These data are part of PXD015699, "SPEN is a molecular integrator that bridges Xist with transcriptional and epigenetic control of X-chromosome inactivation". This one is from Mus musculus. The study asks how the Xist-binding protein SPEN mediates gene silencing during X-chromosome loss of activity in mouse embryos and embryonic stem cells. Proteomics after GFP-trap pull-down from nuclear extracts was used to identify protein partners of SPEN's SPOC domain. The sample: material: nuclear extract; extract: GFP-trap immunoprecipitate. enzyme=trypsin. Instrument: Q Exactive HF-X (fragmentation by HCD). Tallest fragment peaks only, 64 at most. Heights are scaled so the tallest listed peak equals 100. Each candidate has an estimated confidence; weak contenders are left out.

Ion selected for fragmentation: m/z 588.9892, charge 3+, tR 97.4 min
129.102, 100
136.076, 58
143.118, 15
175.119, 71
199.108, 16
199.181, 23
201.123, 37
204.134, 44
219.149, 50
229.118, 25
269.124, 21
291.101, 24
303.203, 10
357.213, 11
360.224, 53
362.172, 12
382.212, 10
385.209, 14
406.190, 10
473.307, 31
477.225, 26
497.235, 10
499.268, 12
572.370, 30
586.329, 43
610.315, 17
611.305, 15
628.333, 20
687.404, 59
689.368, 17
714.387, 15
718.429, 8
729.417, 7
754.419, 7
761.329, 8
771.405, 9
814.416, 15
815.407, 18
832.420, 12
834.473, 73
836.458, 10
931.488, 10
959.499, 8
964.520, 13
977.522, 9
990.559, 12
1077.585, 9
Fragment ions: 204.134 = y2, 303.203 = y3, 360.224 = y4, 473.307 = y5, 687.404 = y7, 834.473 = y8, 990.559 = y10, 229.118 = b2, 628.333 = b6, 832.420 = b8, 931.488 = b9, 129.102 = y1-H2O, 497.235 = b5-H2O, 610.315 = b6-H2O, 611.305 = b6-NH3, 814.416 = b8-H2O, 201.123 = a2, 362.172 = int(FVD), 385.209 = int(VDIG)
Peptide candidates:
- VENATLFGVFVDIGVGK, probability 98%
Calculated monoisotopic mass: 1763.9458 Da
Mass error: -0.0 ppm
Intensity explained: 50%
Cleavages seen: 10 of 16
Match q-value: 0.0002
Source protein: S1 RNA-binding domain-containing protein 1 (Srbd1, Q497V5)
Protein's organism: Mus musculus
Residues whose order the peaks leave open: V1-E2, N3-L6, V11-D12, G16-K17